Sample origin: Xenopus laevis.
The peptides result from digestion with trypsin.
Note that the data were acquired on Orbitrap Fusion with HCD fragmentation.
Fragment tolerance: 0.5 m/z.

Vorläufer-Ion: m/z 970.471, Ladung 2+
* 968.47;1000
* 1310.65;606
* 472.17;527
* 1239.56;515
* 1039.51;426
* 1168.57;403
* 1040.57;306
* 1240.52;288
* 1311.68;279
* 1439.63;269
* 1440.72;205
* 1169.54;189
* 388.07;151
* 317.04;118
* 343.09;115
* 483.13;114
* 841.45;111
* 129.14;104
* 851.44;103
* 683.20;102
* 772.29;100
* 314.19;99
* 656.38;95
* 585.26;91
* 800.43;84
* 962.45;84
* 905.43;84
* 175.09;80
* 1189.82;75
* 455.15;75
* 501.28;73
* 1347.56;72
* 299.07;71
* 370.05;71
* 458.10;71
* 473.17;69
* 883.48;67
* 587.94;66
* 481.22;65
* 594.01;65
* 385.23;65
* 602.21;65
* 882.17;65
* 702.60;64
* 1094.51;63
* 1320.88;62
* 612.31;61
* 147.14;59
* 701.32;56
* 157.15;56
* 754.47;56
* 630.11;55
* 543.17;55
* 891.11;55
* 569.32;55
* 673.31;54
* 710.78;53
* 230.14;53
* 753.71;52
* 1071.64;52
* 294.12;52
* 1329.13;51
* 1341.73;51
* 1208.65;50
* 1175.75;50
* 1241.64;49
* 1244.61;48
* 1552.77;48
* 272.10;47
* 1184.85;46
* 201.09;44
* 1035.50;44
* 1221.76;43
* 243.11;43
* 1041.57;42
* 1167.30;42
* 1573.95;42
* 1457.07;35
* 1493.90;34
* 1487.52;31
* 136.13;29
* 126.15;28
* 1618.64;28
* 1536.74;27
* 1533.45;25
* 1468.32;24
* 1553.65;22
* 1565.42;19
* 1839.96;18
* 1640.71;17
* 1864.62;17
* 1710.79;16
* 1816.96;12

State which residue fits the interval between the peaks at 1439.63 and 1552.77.
Between the peaks lies a gap of 113.14, matching leucine or isoleucine (L/I), for which the residue mass is 113.08.

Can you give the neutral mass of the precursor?
It is 1938.927 Da, since (m/z − 1.00728) × 2 gives that value.

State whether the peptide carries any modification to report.
No, nothing to report.

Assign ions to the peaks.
{"175.09": "y1", "472.17": "y4", "585.26": "y5", "800.43": "y7", "968.47": "y9", "1039.51": "y10", "1168.57": "y11", "1239.56": "y12", "1310.65": "y13", "1439.63": "y14", "1552.77": "y15", "317.04": "b4", "388.07": "b5", "501.28": "b6", "630.11": "b7", "701.32": "b8", "772.29": "b9", "157.15": "y1-18", "455.15": "y4-17", "299.07": "b4-18", "370.05": "b5-18", "483.13": "b6-18", "612.31": "b7-18", "683.20": "b8-18", "1618.64": "b18-18", "602.21": "a7", "673.31": "a8", "962.45": "parent-17(2+)", "1040.57": "y10 isotope", "1169.54": "y11 isotope", "1240.52": "y12 isotope", "1311.68": "y13 isotope", "1440.72": "y14 isotope", "1553.65": "y15 isotope"}

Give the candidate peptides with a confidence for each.
SGGDALEAAEAPANTLPAER 0.99